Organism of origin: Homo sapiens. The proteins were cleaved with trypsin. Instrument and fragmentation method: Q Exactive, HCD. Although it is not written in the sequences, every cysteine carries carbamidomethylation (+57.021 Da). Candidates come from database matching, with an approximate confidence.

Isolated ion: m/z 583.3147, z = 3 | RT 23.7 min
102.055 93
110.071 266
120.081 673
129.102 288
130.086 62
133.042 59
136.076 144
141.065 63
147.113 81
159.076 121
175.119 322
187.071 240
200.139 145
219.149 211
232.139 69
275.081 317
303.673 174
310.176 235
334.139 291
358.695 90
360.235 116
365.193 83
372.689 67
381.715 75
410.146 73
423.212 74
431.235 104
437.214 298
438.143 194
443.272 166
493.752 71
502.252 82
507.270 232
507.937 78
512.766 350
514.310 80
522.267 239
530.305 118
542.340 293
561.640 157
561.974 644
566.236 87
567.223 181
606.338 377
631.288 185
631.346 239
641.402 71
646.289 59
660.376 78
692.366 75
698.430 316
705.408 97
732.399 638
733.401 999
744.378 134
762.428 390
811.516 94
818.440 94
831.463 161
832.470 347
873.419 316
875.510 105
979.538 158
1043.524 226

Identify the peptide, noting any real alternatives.
NLHHELELGVVM(+15.99)GKR, near certain, 99%

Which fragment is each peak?
762.43 (y7), 606.34 (y5), 175.12 (y1), 873.42 (b7), 698.43 (y7-CH4SO), 437.21 (b7++), 542.34 (y5-CH4SO), 110.07 (imm(H)), 522.27 (b9++), 507.27 (y4), 1043.52 (b9), 631.29 (b5), 303.67 (y5++), 443.27 (y4-CH4SO), 200.14 (a2), 744.38 (b6), 360.24 (y3), 875.51 (y8), 705.41 (y6), 811.52 (y8-CH4SO), 102.06 (imm(E)), 365.19 (b3), 502.25 (b4), 660.38 (y12-CH4SO++), 381.72 (y7++), 692.37 (y12++), 493.75 (b8++), 372.69 (b6++)
Probable co-eluting peptide: GEFVTTVQQR, charge 2, m/z 582.80; its peaks: 187.07 (b2), 334.14 (b3), 431.24 (y3), 530.31 (y4), 631.35 (y5), 732.40 (y6), 831.46 (y7)